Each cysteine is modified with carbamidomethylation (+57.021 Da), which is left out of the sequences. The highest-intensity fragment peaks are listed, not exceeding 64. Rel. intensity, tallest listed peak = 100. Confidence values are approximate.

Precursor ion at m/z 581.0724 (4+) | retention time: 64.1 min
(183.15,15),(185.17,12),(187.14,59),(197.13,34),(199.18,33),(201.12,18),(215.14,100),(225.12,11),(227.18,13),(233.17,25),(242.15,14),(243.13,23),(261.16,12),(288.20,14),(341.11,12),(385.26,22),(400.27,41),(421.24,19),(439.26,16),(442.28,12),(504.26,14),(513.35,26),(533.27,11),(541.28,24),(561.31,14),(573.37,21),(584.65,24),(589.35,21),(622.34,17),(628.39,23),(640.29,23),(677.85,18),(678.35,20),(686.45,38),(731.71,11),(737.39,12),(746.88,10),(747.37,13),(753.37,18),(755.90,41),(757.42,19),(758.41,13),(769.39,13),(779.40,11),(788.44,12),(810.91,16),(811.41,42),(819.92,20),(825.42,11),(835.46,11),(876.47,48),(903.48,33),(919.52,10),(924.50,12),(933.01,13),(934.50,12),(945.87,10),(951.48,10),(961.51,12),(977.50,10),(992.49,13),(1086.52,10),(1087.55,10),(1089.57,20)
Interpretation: EILTLLQGVHQGAGFQ[Deamidated]DIPKR 0.98
Mods: deamidation on Q16 | Source protein: Translin (TSN, Q15631) | Location: 37-57 | Protein's organism: Homo sapiens | Residues the ladder does not order: E1-I2, L3-T4, G8-V9, H10-Q11, G12-A13, G14-F15, P19-R21
Fragment annotation: 199.18 internal IL-CO, 215.14 a2, 225.12 b2-H2O, 227.18 internal IL, 242.15 internal LQ, 243.13 b2, 400.27 y3, 439.26 b4-H2O, 504.26 y14+++, 513.35 y4, 584.65 y16+++, 622.34 y17+++, 628.39 y5, 677.85 y12++, 678.35 y12++ iso1, 746.88 y14-H2O++, 747.37 y14-NH3++, 755.90 y14++, 757.42 y6, 810.91 y15-H2O++, 811.41 y15-NH3++, 819.92 y15++, 876.47 y16++, 924.50 y17-NH3++, 933.01 y17++, 961.51 y8, 1089.57 y10

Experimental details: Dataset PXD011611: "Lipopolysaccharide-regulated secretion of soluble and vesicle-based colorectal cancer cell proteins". The sample was obtained from Homo sapiens. The sample: health: colorectal cancer. The enzyme used for digestion was trypsin. Run on Q Exactive, fragmented with HCD.